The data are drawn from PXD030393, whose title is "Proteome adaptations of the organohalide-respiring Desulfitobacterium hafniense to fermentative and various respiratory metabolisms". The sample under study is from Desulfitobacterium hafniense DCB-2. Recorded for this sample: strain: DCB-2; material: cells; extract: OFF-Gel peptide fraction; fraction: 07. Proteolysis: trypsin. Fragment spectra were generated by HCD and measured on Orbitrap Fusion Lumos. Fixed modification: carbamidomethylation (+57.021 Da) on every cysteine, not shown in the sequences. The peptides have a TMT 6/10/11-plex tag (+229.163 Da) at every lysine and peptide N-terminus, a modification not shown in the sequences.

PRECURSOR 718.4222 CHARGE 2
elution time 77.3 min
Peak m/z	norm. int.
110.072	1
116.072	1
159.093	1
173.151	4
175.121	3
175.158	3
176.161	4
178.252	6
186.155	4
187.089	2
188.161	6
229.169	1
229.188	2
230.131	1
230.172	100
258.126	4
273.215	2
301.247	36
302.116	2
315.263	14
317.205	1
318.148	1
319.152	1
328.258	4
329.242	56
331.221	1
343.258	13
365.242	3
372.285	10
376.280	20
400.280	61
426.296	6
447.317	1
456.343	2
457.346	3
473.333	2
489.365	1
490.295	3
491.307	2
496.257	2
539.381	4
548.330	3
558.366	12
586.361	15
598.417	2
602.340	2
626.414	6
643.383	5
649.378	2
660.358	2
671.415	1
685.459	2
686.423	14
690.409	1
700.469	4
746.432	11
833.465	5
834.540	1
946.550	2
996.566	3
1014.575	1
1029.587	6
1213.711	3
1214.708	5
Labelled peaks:
230.172 → tag ion
315.263 → a1
343.258 → b1
376.280 → y1
426.296 → b2-CH4SO
490.295 → b2
491.307 → y2
539.381 → b3-CH4SO
548.330 → y3
626.414 → b4-CH4SO
649.378 → y4
686.423 → precursor-CH4SO 2+
690.409 → b4
746.432 → y5
833.465 → y6
946.550 → y7
996.566 → b8-CH4SO
1029.587 → y8-CH4SO
Interpretation: IM[Oxidation]LSPTGDK
Assignment confidence: firm
Chemical formula: C57[13C]8H112N12[15N]2O19S; Calculated mass: 1434.8158 Da; Backbone bonds with an ion: 8 of 8; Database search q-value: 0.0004; Protein match: Sigma54 specific transcriptional regulator, Fis family (Dhaf_2964, B8FYR4); Location: 200-208; Observed mass: 1434.830 Da; Order not shown by the fragments: none